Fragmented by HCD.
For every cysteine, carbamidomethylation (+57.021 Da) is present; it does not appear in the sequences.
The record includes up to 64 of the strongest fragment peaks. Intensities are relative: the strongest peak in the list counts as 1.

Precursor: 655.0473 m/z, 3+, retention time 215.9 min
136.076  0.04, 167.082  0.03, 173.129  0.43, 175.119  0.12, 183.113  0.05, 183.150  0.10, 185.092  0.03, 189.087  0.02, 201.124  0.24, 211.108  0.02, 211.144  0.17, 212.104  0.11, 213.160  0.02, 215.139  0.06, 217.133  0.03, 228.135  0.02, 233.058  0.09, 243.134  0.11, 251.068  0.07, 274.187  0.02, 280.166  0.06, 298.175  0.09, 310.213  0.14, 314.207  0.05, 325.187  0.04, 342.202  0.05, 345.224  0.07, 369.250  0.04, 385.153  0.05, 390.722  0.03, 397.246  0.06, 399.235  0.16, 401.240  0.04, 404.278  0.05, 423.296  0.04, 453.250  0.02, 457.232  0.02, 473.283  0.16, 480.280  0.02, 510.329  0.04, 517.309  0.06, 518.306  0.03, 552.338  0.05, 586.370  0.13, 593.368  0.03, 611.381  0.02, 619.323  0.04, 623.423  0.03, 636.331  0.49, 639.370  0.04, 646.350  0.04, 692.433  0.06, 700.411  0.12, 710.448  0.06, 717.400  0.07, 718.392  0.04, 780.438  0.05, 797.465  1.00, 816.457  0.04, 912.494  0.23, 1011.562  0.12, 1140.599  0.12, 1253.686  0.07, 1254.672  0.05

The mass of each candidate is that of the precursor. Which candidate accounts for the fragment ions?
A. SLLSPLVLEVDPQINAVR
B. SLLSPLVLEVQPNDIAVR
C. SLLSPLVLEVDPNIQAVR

C fits best.

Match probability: 0.99
Explained peaks: 175.119 is y1; 274.187 is y2; 345.224 is y3; 473.283 is y4; 586.370 is y5; 700.411 is y6; 797.465 is y7; 399.235 is y7 2+; 912.494 is y8; 1011.562 is y9; 1140.599 is y10; 1253.686 is y11; 201.124 is b2; 314.207 is b3; 401.240 is b4; 611.381 is b6; 710.448 is b7; 342.202 is y6-NH3 2+; 780.438 is y7-NH3; 390.722 is y7-NH3 2+; 816.457 is y15-H2O 2+; 183.113 is b2-H2O; 480.280 is b5-H2O; 593.368 is b6-H2O; 692.433 is b7-H2O; 173.129 is a2; 167.082 is int SP-H2O; 183.150 is int PL-CO; 185.092 is int SP; 211.144 is int PL; 212.104 is int PN; 213.160 is int LV; 215.139 is int LE-CO; 228.135 is int NI; 243.134 is int LE; 280.166 is int LSP-H2O; 298.175 is int LSP; 310.213 is int PLV; 325.187 is int PNI; 397.246 is int SPLV; 423.296 is int PLVL; 453.250 is int PNIQ; 457.232 is int LEVD; 552.338 is int PLVLE